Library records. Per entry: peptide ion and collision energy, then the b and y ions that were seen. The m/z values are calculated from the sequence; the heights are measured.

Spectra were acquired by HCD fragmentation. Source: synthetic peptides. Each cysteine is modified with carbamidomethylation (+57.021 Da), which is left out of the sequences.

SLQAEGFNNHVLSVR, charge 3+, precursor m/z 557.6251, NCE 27
175.12, 4 "y1"
201.12, 27 "b2"
274.19, 1 "y2"
329.18, 12 "b3"
355.72, 1 "y6^2+"
361.22, 7 "y3"
400.22, 5 "b4"
412.74, 2 "y7^2+"
469.76, 12 "y8^2+"
474.30, 10 "y4"
529.26, 2 "b5"
543.30, 9 "y9^2+"
571.81, 49 "y10^2+"
573.37, 6 "y5"
636.33, 37 "y11^2+"
671.85, 100 "y12^2+"
710.43, 4 "y6"
735.88, 47 "y13^2+"
824.47, 2 "y7"
938.52, 3 "y8"
1142.61, 2 "y10"
1271.65, 1 "y11"

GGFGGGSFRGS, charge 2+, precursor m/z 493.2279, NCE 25
106.05, 1 "y1"
115.05, 3 "b2"
163.07, 3 "y2"
262.12, 33 "b3"
305.65, 1 "y6^2+"
319.14, 27 "b4"
319.17, 5 "y3"
334.16, 1 "y7^2+"
362.67, 6 "y8^2+"
376.16, 8 "b5"
412.20, 2 "b9^2+"
433.18, 3 "b6"
436.21, 69 "y9^2+"
440.71, 2 "b10^2+"
464.72, 6 "y10^2+"
466.24, 13 "y4"
553.27, 13 "y5"
610.29, 26 "y6"
667.32, 53 "y7"
724.34, 100 "y8"
823.38, 2 "b9"
871.41, 2 "y9"

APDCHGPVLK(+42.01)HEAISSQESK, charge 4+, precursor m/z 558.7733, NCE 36
147.11, 34 "y1"
169.10, 13 "b2"
234.14, 60 "y2"
363.19, 14 "y3"
461.89, 40 "b12^3+"
474.22, 11 "b9^2+"
491.25, 9 "y4"
532.29, 3 "y14^3+"
558.27, 22 "y10^2+"
578.28, 57 "y5"
596.98, 11 "y16^3+"
627.81, 5 "b11^2+"
643.32, 28 "y11^2+"
650.32, 11 "y17^3+"
665.31, 100 "y6"
688.67, 23 "y18^3+"
692.33, 59 "b12^2+"
699.86, 22 "y12^2+"
721.02, 17 "y19^3+"
727.85, 11 "b13^2+"
749.40, 16 "y13^2+"
778.39, 52 "y7"
797.93, 21 "y14^2+"
826.44, 37 "y15^2+"
849.43, 64 "y8"
894.97, 8 "y16^2+"
978.47, 44 "y9"
1115.53, 30 "y10"
1117.55, 5 "b10"
1285.64, 4 "y11"

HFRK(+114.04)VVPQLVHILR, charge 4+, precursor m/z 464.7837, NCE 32
175.12, 18 "y1"
269.68, 44 "y4^2+"
285.13, 4 "b2"
288.20, 15 "y2"
319.21, 6 "y5^2+"
325.87, 3 "y8^3+"
326.86, 5 "b7^3+"
369.55, 5 "b8^3+"
375.75, 2 "y6^2+"
391.72, 9 "b5^2+"
401.29, 42 "y3"
407.24, 3 "b9^3+"
441.26, 49 "b6^2+"
485.95, 2 "b11^3+"
488.31, 20 "y8^2+"
489.79, 12 "b7^2+"
524.67, 2 "y12^3+"
538.35, 100 "y4"
553.81, 75 "b8^2+"
573.69, 9 "y13^3+"
610.36, 38 "b9^2+"
637.41, 30 "y5"
659.89, 11 "b10^2+"
750.50, 18 "y6"
782.44, 5 "b5"
878.56, 5 "y7"
881.51, 20 "b6"
975.61, 7 "y8"

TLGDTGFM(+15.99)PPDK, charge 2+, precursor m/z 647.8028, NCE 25
147.11, 1 "y1"
215.14, 56 "b2"
272.16, 9 "b3"
359.19, 3 "y3"
387.19, 13 "b4"
454.71, 3 "y8^2+"
456.25, 37 "y4"
488.24, 7 "b5"
540.74, 3 "y10^2+"
545.26, 2 "b6"
597.28, 7 "y11^2+"
603.28, 10 "y5"
692.33, 2 "b7"
750.35, 9 "y6"
807.37, 27 "y7"
839.36, 5 "b8"
908.42, 24 "y8"
1023.45, 10 "y9"
1080.47, 100 "y10"